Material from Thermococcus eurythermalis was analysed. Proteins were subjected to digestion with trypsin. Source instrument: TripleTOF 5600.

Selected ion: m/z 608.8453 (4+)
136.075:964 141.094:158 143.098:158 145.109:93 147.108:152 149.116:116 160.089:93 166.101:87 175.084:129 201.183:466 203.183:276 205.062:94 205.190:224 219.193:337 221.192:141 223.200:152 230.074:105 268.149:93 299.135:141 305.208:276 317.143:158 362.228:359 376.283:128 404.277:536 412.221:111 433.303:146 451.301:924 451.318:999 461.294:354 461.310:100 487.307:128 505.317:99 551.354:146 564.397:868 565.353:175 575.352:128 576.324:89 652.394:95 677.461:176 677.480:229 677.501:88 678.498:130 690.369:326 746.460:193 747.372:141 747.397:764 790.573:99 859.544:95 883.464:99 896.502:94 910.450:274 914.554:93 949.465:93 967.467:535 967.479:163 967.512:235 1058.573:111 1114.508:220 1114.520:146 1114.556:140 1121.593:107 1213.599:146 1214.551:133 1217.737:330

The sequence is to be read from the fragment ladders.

The precursor m/z of 608.8453 at charge 4+ translates to a neutral mass of 2431.352 Da.

y ions in order from the C-terminus, measured from water plus a proton (19.018):
y1 451.318: +432.300 = K(+304.21)
y2 564.397: +113.079 = L/I
y3 677.480: +113.083 = L/I
y4 790.573: +113.093 = L/I
The gap from the last y ion to the whole peptide (MH+) is 1641.79, which corresponds to a gap, left open

Series: b; read from: N-terminus; start: a proton (1.007):
b1 362.228: +361.221 = G with the terminal +304.21
b2 461.310: +99.082 = V
b3 575.352: +114.042 = N
b4 690.369: +115.017 = D
b5 747.397: +57.028 = G
b6 910.450: +163.053 = Y
b7 967.479: +57.029 = G
b8 1114.520: +147.041 = M(+15.99)
b9 1213.599: +99.079 = V

From b 1213.599, y 790.573 and the neutral mass: 429.19 = a gap, left open

Partial sequence: [+304.2054]-GVNDGYGM[+15.9949]V<429.19>LLLK[+304.2054]. L stands for leucine or isoleucine, which have the same mass.

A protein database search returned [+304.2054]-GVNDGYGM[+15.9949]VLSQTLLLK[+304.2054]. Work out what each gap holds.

429.19 Da is LSQT, whose residues add up to 429.222.
Calculated mass 2431.361 Da; observed 2431.352 Da.

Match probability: 99%
Explained peaks: immonium Y 136.08 | int. SQT-H2O 299.14 | int. SQT 317.14 | b1 362.23 | a2 433.30 | y1 451.32 | b2 461.31 | y2 564.40 | b3 575.35 | y3 677.48 | b4 690.37 | b5 747.40 | y4 790.57 | b6 910.45 | b7-H2O 949.47 | b7 967.48 | b8 1114.52 | b9 1213.60